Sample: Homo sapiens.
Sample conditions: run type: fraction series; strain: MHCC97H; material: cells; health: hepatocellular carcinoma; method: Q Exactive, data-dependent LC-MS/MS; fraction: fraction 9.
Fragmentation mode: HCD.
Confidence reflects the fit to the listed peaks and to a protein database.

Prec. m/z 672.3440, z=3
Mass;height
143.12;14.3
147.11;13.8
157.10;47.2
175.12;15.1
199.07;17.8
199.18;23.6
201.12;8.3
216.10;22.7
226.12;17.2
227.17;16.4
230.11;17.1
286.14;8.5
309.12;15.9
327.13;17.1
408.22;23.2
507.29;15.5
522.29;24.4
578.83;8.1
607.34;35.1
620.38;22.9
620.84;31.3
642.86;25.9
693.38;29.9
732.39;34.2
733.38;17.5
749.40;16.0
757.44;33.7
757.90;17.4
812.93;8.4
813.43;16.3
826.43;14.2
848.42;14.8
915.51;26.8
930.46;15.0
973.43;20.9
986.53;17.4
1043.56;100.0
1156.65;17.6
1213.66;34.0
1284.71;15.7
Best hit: [Acetyl]-GVSSQETAGIGASAHLVNFK, probability 99%
Chemical formula: C87H139N25O30 | Calculated mass: 2014.0120 Da | Precursor mass error: -0.9 ppm | Share of listed intensity explained: 62% | Cleavages seen: 14 of 19 | Residues whose order the peaks leave open: G1-S3, S4-Q5, S13-A14, N18-F19
Annotated peaks: y1 = 147.11, internal SQ = 216.10, internal TAG = 230.11, b3 = 286.14, y3 = 408.22, y4 = 507.29, y10 2+ = 522.29, y11 2+ = 578.83, y12 2+ = 607.34, y5 = 620.38, y13 2+ = 642.86, y14 2+ = 693.38, y15-NH3 2+ = 749.40, y6 = 757.44, y15 2+ = 757.90, y16-H2O 2+ = 812.93, y16-NH3 2+ = 813.43, y8 = 915.51, y9 = 986.53, y10 = 1043.56, y11 = 1156.65, y12 = 1213.66, y13 = 1284.71